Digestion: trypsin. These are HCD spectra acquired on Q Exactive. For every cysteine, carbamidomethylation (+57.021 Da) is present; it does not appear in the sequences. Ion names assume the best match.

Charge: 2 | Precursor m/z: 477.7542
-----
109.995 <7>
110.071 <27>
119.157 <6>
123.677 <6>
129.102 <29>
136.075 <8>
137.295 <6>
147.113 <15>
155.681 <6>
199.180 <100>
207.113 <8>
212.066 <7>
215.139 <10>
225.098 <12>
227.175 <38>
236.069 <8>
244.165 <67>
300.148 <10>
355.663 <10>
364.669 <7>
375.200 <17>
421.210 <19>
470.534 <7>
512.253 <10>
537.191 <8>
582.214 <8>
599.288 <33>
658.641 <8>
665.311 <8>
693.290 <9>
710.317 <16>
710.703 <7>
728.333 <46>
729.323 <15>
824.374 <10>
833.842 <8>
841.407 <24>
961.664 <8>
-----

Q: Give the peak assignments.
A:
y1 +K	147.113
y3 +NN	375.200
y4 +H	512.253
y5 +S	599.288
y5++	300.148
y6 +E	728.333
y6++	364.669
y7 +L	841.407
y7++	421.210
b2 +IL	227.175
y1-H2O	129.102
y6-H2O	710.317
y6-H2O++	355.663
y7-NH3	824.374
a2	199.180
internal-SH	225.098
imm(H)	110.071

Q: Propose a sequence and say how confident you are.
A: ILESHNNK, probability 99%

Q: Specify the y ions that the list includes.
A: y1, y3, y4, y5, y6 and y7.

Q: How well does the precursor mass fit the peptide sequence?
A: Expected m/z 477.7538; deviation +0.8 ppm.